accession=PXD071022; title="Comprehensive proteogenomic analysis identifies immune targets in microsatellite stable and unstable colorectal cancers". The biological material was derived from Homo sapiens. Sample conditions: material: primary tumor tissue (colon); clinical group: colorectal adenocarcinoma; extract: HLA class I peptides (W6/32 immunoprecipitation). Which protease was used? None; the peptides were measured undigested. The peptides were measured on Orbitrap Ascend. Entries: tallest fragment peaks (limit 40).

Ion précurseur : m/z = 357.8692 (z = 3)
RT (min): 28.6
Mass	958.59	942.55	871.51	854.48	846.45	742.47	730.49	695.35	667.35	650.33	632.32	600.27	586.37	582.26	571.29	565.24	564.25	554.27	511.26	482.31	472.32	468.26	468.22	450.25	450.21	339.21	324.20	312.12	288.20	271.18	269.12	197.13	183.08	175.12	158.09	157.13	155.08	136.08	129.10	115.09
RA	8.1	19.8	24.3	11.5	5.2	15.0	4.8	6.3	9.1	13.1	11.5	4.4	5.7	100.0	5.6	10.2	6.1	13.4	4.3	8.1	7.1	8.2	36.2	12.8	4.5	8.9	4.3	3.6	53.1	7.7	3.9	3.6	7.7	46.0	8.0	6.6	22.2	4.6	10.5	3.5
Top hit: EAERNIALR
Probability correct: 99%
PTMs: none | Elemental formula: C44H78N16O15 | Monoisotopic mass: 1070.5833 Da | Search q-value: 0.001 | Residues whose order the peaks leave open: I6-A7
Explained peaks: [(175.12, "y1"), (288.20, "y2"), (472.32, "y4"), (586.37, "y5"), (742.47, "y6"), (871.51, "y7"), (942.55, "y8"), (600.27, "b5"), (158.09, "y1-17"), (271.18, "y2-17"), (854.48, "y7-17"), (183.08, "b2-18"), (312.12, "b3-18"), (468.22, "b4-18"), (582.26, "b5-18"), (695.35, "b6-18")]